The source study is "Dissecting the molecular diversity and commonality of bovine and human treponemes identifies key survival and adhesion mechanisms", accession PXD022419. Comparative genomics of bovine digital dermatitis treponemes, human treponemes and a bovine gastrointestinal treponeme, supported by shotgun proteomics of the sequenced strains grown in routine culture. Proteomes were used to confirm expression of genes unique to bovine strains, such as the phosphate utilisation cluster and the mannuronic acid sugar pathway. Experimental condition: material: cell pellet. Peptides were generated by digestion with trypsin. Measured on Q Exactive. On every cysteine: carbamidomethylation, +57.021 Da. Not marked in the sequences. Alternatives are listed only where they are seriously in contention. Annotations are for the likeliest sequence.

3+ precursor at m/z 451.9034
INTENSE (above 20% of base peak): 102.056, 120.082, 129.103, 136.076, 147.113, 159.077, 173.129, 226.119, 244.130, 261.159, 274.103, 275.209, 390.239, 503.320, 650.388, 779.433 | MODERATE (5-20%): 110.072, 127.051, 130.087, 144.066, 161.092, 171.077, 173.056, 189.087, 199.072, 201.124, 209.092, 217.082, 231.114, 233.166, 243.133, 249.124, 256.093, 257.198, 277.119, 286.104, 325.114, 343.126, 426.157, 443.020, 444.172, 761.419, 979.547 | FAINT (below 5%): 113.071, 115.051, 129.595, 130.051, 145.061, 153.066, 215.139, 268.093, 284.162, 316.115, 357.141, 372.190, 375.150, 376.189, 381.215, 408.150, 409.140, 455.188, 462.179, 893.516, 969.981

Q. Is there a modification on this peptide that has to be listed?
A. No modifications to list.

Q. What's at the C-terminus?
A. K (lysine).

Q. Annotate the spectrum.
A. 147.113 -> y1 | 275.209 -> y2 | 390.239 -> y3 | 503.320 -> y4 | 650.388 -> y5 | 779.433 -> y6 | 979.547 -> y8 | 159.077 -> b2 | 274.103 -> b3 | 375.150 -> b4 | 462.179 -> b5 | 129.103 -> y1-H2O | 130.087 -> y1-NH3 | 257.198 -> y2-H2O | 129.595 -> y2-NH3^2 | 761.419 -> y6-H2O | 381.215 -> y6-H2O^2 | 256.093 -> b3-H2O | 357.141 -> b4-H2O | 444.172 -> b5-H2O | 145.061 -> internal GD-CO | 161.092 -> internal TS-CO | 171.077 -> internal TS-H2O | 173.056 -> internal GD | 173.129 -> internal SI-CO | 189.087 -> internal TS | 199.072 -> internal DT-H2O | 201.124 -> internal SI | 215.139 -> internal IE-CO | 217.082 -> internal DT | 233.166 -> internal FI-CO | 243.133 -> internal IE | 244.130 -> internal DK | 249.124 -> internal EF-CO | 261.159 -> internal FI | 277.119 -> internal EF | 376.189 -> internal FID | 102.056 -> Imm-E | 120.082 -> Imm-F

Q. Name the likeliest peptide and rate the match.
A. TGDTSIEFIDKK, probability 0.99

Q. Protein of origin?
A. ABC transporter substrate-binding protein (FUT82_11525, A0AAE6IWM9, Treponema phagedenis), residues 359 to 370 (shared; other genes: 1).

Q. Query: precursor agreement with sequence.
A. Calculated m/z 451.9014 implies an error of +4.4 ppm.

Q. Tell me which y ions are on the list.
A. y1, y2, y3, y4, y5, y6 and y8.

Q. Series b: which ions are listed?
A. b2, b3, b4 and b5.